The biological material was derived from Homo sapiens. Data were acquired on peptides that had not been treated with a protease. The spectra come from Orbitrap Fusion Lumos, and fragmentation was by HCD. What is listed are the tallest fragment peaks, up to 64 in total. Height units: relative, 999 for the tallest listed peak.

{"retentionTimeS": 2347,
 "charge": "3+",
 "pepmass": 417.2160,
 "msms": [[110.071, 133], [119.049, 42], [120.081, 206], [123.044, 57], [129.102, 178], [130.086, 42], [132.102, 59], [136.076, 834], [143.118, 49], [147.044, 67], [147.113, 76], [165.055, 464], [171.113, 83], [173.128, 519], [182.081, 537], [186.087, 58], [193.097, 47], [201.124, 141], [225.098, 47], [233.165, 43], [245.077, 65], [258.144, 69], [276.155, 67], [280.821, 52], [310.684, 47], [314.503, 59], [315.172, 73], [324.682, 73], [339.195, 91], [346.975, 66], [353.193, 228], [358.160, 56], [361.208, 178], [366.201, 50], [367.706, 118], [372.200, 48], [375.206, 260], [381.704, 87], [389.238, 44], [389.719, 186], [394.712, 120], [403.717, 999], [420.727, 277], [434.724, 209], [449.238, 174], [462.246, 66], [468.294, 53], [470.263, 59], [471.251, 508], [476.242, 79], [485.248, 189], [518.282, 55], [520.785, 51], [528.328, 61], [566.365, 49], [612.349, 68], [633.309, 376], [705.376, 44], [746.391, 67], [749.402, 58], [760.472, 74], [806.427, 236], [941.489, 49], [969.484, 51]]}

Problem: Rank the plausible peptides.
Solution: TPVRTGHGYVY [near certain, 99%]

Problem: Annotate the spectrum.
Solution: [(110.071, "H immonium"), (136.076, "Y immonium"), (171.113, "a2"), (182.081, "y1"), (366.201, "b7-H2O^2"), (375.206, "b7^2"), (394.712, "b8-H2O^2"), (403.717, "b8^2"), (476.242, "b9-H2O^2"), (485.248, "b9^2"), (612.349, "b6"), (749.402, "b7"), (806.427, "b8"), (941.489, "a9"), (969.484, "b9")]

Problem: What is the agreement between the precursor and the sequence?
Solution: Referenced to the computed m/z of 417.2157, the error is +0.8 ppm.

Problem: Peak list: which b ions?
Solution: b6, b7, b8 and b9.